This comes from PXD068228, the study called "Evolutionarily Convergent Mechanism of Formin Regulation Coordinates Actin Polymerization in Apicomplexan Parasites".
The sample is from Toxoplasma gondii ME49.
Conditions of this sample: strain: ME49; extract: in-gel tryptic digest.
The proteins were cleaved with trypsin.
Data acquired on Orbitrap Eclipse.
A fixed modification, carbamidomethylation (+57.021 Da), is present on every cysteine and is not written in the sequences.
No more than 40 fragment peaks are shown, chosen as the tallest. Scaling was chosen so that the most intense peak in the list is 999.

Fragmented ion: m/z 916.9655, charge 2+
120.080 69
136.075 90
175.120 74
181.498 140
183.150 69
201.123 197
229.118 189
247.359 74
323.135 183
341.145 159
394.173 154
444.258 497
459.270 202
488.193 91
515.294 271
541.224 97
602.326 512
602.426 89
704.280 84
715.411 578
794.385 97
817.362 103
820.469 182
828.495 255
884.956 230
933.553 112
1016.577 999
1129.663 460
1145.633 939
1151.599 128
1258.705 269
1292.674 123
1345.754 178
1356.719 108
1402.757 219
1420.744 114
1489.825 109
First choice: DLDSGSELTSLLSAPTAR, 0.99
Modifications: none
Calculated monoisotopic mass: 1831.9163 Da
Precursor mass error: +0.1 ppm
Matched intensity: 59%
Order not fixed by the main ion series: D1-L2, D3-S4, T9-S10, P15-A17
Peak identities:
y10 1016.577
y7 715.411
y6 602.326
y4 444.258
y11 1129.663
y5 515.294
y12 1258.705
y8 828.495
y14 1402.757
a2 201.123
b2 229.118
y13 1345.754
b8 817.362
b5 488.193
b7 704.280
y1 175.120